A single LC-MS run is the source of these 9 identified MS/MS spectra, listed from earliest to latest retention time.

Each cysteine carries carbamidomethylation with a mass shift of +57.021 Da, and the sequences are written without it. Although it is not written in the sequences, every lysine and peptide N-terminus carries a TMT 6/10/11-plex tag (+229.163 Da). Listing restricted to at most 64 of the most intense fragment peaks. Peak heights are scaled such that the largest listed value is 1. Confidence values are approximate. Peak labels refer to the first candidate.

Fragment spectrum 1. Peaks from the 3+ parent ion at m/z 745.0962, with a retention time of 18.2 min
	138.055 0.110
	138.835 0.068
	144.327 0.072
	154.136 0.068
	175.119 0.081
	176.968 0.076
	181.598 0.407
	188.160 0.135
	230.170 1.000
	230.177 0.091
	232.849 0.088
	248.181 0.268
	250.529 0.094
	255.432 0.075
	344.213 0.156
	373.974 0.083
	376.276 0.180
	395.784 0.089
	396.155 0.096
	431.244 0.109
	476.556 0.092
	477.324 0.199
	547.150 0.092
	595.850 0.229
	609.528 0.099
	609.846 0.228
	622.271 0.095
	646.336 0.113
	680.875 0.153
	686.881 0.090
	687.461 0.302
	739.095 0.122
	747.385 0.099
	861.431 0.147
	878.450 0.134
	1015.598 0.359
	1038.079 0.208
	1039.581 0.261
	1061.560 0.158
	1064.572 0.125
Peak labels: 376.276 y1 | 477.324 y2 | 687.461 y4 | 1015.598 y8 | 344.213 b1 | 431.244 b2 | 646.336 b4 | 747.385 b5 | 861.431 b7 | 609.846 b8^2 | 686.881 b10^2 | 739.095 precursor-H2O^3 | 230.170 whole tag
Matches: {"NSSQTGGKPGSSPITK": "secure"}
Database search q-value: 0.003

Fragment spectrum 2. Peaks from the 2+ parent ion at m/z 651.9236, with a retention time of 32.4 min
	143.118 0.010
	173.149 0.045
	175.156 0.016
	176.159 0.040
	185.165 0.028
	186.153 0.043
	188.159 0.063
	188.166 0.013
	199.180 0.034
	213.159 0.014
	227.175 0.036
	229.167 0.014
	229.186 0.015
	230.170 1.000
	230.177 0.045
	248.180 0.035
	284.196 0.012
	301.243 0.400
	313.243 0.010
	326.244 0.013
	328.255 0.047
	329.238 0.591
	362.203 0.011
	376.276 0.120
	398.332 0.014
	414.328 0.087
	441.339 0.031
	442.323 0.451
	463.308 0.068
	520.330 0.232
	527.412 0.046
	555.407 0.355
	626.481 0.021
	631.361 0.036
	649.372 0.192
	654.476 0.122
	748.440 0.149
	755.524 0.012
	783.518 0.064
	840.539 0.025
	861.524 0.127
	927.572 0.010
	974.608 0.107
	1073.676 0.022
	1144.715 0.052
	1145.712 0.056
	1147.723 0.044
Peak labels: 376.276 y1 | 463.308 y2 | 520.330 y3 | 649.372 y4 | 748.440 y5 | 861.524 y6 | 974.608 y7 | 329.238 b1 | 442.323 b2 | 555.407 b3 | 654.476 b4 | 783.518 b5 | 840.539 b6 | 927.572 b7 | 631.361 y4-H2O | 301.243 a1 | 414.328 a2 | 527.412 a3 | 626.481 a4 | 755.524 a5 | 185.165 int(LV-CO) | 199.180 int(IL-CO) | 213.159 int(LV) | 227.175 int(IL) | 326.244 int(ILV) | 230.170 whole tag
Matches: {"VILVEGSK": "secure"}
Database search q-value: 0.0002

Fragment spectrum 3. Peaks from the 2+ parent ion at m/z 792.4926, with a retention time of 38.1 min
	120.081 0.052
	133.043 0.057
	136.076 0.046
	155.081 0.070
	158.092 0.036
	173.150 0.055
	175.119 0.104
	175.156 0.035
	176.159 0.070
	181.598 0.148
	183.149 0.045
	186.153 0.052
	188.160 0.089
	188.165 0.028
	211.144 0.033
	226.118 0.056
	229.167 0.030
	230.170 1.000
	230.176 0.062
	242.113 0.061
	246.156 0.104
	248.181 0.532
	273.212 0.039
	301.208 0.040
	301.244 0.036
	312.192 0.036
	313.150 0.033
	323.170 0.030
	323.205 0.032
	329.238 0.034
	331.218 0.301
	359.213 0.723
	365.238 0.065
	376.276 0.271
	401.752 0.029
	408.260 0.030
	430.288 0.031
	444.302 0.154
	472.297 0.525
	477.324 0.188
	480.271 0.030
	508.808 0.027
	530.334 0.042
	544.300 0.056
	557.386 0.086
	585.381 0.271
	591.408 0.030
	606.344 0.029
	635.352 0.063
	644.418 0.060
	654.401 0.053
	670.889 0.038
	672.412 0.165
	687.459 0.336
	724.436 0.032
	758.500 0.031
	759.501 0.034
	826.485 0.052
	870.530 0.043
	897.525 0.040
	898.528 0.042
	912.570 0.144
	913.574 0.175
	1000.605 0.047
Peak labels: 376.276 y1 | 477.324 y2 | 687.459 y4 | 758.500 y5 | 408.260 y6^2 | 912.570 y7 | 359.213 b1 | 472.297 b2 | 585.381 b3 | 672.412 b4 | 826.485 b6 | 897.525 b7 | 654.401 b4-H2O | 331.218 a1 | 444.302 a2 | 557.386 a3 | 644.418 a4 | 155.081 int(PG) | 183.149 int(PL-CO) | 211.144 int(PL) | 226.118 int(PGA) | 242.113 int(SPG) | 312.192 int(PLT) | 313.150 int(SPGA) | 323.170 int(PGAP) | 230.170 whole tag | 898.528 b7 iso1
Matches: {"ELLSPGAPLTK": "secure"}
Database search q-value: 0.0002

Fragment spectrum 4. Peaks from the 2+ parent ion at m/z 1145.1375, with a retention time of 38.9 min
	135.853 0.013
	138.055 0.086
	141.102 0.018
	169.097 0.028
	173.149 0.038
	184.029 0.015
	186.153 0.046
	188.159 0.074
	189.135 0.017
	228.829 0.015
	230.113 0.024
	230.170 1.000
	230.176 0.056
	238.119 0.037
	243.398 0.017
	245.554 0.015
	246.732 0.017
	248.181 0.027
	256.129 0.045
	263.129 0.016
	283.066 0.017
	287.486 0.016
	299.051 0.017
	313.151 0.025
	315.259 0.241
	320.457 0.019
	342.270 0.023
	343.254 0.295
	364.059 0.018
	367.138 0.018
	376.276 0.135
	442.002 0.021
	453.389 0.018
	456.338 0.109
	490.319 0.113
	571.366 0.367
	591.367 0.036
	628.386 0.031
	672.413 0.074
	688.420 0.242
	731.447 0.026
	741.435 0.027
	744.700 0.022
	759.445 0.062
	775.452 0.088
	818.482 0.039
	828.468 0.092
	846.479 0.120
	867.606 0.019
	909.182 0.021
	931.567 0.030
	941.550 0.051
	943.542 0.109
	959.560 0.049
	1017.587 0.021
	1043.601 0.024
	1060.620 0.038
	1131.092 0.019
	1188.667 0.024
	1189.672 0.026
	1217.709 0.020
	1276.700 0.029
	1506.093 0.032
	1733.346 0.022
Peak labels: 376.276 y1 | 490.319 y2 | 591.367 y3 | 688.420 y4 | 775.452 y5 | 943.542 y7 | 343.254 b1 | 456.338 b2 | 571.366 b3 | 672.413 b4 | 759.445 b5 | 846.479 b6 | 959.560 b7 | 1188.667 b9 | 741.435 b5-H2O | 828.468 b6-H2O | 941.550 b7-H2O | 315.259 a1 | 731.447 a5 | 818.482 a6 | 931.567 a7 | 141.102 int(AP-CO) | 169.097 int(AP) | 230.113 int(TQ) | 238.119 int(SAP-H2O) | 256.129 int(SAP) | 313.151 int(PTN) | 230.170 whole tag | 1189.672 b9 iso1
Matches: {"ILDTSSLTQSAPASPTNK": "secure"}
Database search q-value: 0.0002

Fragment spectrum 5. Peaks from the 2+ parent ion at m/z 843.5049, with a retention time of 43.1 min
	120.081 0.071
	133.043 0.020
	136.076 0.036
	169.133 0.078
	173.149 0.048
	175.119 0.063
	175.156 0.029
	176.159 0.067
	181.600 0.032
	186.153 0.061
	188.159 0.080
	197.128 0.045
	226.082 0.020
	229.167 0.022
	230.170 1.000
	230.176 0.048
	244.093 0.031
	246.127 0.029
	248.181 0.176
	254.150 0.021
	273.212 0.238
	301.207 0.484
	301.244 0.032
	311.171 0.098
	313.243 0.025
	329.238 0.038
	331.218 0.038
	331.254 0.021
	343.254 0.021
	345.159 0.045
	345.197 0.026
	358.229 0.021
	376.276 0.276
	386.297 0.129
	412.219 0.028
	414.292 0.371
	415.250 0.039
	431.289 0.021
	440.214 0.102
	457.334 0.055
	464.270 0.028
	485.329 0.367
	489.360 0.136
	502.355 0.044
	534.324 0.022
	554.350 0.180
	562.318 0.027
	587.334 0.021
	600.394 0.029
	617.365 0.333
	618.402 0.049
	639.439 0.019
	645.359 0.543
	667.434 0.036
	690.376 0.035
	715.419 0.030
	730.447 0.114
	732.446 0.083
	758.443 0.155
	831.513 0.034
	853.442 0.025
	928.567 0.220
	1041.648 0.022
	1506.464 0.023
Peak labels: 376.276 y1 | 489.360 y2 | 618.402 y3 | 732.446 y4 | 831.513 y5 | 928.567 y6 | 1041.648 y7 | 301.207 b1 | 414.292 b2 | 485.329 b3 | 645.359 b4 | 758.443 b5 | 600.394 y3-H2O | 715.419 y4-NH3 | 273.212 a1 | 386.297 a2 | 457.334 a3 | 617.365 a4 | 730.447 a5 | 169.133 int(PV-CO) | 197.128 int(PV) | 226.082 int(NE-H2O) | 244.093 int(NE) | 311.171 int(PVN) | 345.159 int(LAC) | 440.214 int(PVNE) | 133.043 C(cam) immonium | 230.170 whole tag
Matches: {"ALACIPVNELK": "secure"}
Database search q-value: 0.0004

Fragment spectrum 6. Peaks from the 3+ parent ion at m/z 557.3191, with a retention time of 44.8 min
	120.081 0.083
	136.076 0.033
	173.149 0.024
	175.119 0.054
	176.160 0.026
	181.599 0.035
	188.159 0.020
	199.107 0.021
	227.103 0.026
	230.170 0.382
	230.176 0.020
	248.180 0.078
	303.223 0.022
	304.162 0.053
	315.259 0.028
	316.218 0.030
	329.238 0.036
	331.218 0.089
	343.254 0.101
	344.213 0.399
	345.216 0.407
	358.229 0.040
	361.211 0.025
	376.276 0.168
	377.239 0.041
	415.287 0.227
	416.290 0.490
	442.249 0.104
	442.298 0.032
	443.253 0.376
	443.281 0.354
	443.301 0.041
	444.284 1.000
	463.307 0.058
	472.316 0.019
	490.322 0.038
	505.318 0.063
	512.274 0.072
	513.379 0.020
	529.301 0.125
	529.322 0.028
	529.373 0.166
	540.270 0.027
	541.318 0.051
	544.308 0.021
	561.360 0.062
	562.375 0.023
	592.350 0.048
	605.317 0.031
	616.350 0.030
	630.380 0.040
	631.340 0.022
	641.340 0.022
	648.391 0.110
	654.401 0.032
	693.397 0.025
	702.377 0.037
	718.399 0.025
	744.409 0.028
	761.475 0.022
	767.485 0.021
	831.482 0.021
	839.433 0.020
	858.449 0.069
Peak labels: 376.276 y1 | 505.318 y2 | 592.350 y3 | 693.397 y4 | 377.239 b1 | 490.322 b2 | 561.360 b3 | 648.391 b4 | 761.475 b5 | 472.316 b2-H2O | 630.380 b4-H2O | 120.081 F immonium | 230.170 whole tag
Matches: {"FLASLTDTSEK": "probable"}
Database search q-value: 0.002

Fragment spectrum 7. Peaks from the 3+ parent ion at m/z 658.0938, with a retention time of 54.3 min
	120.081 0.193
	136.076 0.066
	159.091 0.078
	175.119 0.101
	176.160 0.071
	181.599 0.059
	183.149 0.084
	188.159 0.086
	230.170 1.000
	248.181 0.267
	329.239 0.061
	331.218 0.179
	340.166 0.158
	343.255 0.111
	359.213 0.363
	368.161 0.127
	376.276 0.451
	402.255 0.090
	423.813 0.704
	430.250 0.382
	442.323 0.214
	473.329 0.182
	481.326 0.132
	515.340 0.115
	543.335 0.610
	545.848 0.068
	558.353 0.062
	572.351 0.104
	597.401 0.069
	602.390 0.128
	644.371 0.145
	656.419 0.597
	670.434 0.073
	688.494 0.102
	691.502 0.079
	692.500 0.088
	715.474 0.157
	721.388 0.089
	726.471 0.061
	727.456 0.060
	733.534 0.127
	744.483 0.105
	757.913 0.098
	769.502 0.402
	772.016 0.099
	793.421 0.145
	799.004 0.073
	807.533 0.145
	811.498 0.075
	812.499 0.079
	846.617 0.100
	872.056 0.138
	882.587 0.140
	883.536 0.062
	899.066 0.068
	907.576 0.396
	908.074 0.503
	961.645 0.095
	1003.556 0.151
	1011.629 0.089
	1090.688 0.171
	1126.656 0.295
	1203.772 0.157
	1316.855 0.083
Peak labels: 376.276 y1 | 733.534 y2 | 846.617 y3 | 423.813 y3^2 | 961.645 y4 | 481.326 y4^2 | 1090.688 y5 | 545.848 y5^2 | 1203.772 y6 | 602.390 y6^2 | 1316.855 y7 | 715.474 y8^2 | 772.016 y9^2 | 807.533 y10^2 | 359.213 b1 | 430.250 b2 | 543.335 b3 | 656.419 b4 | 769.502 b5 | 882.587 b6 | 1011.629 b7 | 1126.656 b8 | 799.004 b10^2 | 331.218 a1 | 402.255 a2 | 515.340 a3 | 230.170 whole tag
Matches: {"EALLLLEDIKK": "secure"}
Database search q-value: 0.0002

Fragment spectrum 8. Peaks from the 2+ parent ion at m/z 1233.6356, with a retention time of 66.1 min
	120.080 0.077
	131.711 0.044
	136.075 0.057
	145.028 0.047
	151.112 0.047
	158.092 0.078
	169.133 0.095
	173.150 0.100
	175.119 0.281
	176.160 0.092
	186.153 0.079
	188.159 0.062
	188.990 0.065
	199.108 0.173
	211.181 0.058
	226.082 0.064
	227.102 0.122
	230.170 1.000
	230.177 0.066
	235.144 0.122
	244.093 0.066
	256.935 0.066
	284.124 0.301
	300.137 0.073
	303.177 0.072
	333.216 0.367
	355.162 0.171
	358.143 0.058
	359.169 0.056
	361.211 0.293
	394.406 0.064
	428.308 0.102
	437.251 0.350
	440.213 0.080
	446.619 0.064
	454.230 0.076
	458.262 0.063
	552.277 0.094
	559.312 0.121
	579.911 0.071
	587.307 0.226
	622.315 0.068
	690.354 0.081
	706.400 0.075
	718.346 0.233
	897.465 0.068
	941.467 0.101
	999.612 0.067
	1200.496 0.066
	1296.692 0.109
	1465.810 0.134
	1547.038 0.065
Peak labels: 175.119 y1 | 437.251 y3 | 552.277 y4 | 941.467 y7 | 1465.810 y13 | 361.211 b1 | 458.262 b2 | 587.307 b3 | 718.346 b4 | 158.092 y1-NH3 | 333.216 a1 | 559.312 a3 | 690.354 a4 | 284.124 int(PAD) | 300.137 int(MPA) | 355.162 int(PADA) | 358.143 int(PEM) | 454.230 int(PADAV) | 120.080 F immonium | 136.075 Y immonium | 230.170 whole tag
Matches: {"MPEMPADAVGALLFLEDYVR": "probable"}
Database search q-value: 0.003

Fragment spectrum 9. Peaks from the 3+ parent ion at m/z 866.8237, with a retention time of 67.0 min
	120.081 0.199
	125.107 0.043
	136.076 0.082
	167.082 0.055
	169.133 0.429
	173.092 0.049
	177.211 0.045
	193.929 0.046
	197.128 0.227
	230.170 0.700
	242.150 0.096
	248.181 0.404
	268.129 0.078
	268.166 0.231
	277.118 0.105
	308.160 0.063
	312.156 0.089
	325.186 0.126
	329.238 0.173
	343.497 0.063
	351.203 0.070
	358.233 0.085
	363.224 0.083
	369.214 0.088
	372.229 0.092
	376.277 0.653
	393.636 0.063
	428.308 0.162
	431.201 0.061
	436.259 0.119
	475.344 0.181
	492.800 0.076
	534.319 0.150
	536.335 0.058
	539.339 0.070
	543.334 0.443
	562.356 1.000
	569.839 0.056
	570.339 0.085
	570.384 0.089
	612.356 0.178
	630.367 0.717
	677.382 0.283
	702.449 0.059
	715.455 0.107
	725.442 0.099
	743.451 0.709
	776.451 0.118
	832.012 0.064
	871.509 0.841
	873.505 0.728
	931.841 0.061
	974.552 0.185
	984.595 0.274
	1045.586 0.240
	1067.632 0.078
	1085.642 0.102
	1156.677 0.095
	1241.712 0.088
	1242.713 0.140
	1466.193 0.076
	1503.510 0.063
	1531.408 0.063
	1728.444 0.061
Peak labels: 376.277 y1 | 562.356 y2 | 677.382 y3 | 776.451 y4 | 873.505 y5 | 974.552 y6 | 1045.586 y7 | 1241.712 y9 | 329.238 b1 | 428.308 b2 | 543.334 b3 | 630.367 b4 | 743.451 b5 | 871.509 b6 | 984.595 b7 | 1085.642 b8 | 1156.677 b9 | 612.356 b4-H2O | 725.442 b5-H2O | 1067.632 b8-H2O | 715.455 a5 | 169.133 int(PV-CO) | 173.092 int(TA) | 197.128 int(PV) | 242.150 int(LQ) | 268.166 int(PVA) | 312.156 int(PVD) | 369.214 int(PVAT) | 230.170 whole tag
Matches: {"VVDSLQLTASNPVATPVDWK": "secure"}
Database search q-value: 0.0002

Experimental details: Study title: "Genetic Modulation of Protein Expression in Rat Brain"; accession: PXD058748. In terms of species, the sample is from Rattus norvegicus. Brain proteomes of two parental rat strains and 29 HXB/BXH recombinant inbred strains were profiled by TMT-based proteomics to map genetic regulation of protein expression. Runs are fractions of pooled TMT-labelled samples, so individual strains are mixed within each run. The sample: material: whole brain. The protease used was trypsin. Instrument used: Orbitrap Fusion. Fragmentation used: HCD.